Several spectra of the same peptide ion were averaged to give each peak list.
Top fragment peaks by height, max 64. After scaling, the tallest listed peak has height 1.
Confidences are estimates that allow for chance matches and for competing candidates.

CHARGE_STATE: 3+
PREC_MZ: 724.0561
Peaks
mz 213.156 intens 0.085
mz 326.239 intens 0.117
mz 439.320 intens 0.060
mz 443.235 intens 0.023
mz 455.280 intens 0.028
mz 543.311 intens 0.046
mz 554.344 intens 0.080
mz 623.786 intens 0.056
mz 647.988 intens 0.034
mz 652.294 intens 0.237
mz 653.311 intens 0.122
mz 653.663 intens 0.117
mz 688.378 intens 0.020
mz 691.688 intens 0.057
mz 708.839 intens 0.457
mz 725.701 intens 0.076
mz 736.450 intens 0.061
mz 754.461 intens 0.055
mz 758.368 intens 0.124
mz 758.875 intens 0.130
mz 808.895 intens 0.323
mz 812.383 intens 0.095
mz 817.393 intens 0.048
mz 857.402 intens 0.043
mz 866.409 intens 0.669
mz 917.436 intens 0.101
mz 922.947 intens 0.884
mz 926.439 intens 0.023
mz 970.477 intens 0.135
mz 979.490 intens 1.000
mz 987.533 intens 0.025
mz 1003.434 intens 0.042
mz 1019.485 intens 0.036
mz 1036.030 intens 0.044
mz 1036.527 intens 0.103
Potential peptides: {"VIIIDTVIGSRPNEEDMIR": "almost certain"}
Modified residues: none; Explained intensity: 85%; Order taken from the database: S10-R11, P12-R19
Assignments: {"213.156": "b2", "326.239": "b3", "439.320": "b4", "455.280": "internal-IIID", "554.344": "b5", "623.786": "y10^2", "652.294": "y11^2", "708.839": "y12^2", "736.450": "b7-18", "754.461": "b7", "758.368": "y13^2", "758.875": "y13^2 iso1", "808.895": "y14^2", "857.402": "y15-18^2", "866.409": "y15^2", "922.947": "y16^2", "970.477": "y17-18^2", "979.490": "y17^2", "1003.434": "y8", "1036.030": "y18^2", "1036.527": "y18^2 iso1"}

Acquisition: Sample origin: Zea mays. Which fragmentation method? CID.